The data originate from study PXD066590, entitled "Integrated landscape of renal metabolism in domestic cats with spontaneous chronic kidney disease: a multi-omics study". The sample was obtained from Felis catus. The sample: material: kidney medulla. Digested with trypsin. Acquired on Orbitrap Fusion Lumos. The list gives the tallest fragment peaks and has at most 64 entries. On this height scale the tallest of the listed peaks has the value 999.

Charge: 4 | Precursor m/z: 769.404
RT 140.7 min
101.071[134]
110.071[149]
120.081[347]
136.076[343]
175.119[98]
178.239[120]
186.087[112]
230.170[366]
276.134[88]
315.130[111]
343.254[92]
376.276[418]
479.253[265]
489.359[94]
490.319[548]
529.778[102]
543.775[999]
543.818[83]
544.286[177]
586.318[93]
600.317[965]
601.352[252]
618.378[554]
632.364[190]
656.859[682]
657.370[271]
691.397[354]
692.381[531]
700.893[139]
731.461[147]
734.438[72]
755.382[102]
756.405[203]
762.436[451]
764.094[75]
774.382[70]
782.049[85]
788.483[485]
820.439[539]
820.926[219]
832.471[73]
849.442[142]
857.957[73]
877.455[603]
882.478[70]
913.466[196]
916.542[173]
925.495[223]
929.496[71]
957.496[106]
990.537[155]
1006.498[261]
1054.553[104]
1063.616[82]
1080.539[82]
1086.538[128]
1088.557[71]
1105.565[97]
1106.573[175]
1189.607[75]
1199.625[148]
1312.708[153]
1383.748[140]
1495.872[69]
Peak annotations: 376.276: y(1), 490.319: y(2), 618.378: y(3), 731.461: y(4), 788.483: y(5), 916.542: y(6), 1063.616: y(7), 820.439: b(5), 957.496: b(6), 479.253: b(6)++, 1086.538: b(7), 543.775: b(7)++, 1199.625: b(8), 600.317: b(8)++, 1312.708: b(9), 656.859: b(9)++, 1383.748: b(10), 692.381: b(10)++, 756.405: b(11)++, 820.926: b(12)++, 849.442: b(13)++, 913.466: b(14)++, 1006.498: b(16)++, 601.352: y(3)-NH3, 186.087: internal-GQ, 276.134: internal-FQ, 315.130: internal-QEG, 101.071: imm(Q), 110.071: imm(H), 120.081: imm(F), 136.076: imm(Y), 230.170: tag ion
Peptide call: (+229.16)-AQDLYHELLAQEGQADFQGLQNK(+229.16)
ID confidence: near certain
Theoretical neutral mass: 3073.5875 Da
Source protein: Vitellogenin domain-containing protein (APOB, A0ABI7X5H2)
Position in protein: 4018-4040
Precursor neutral mass: 3073.587 Da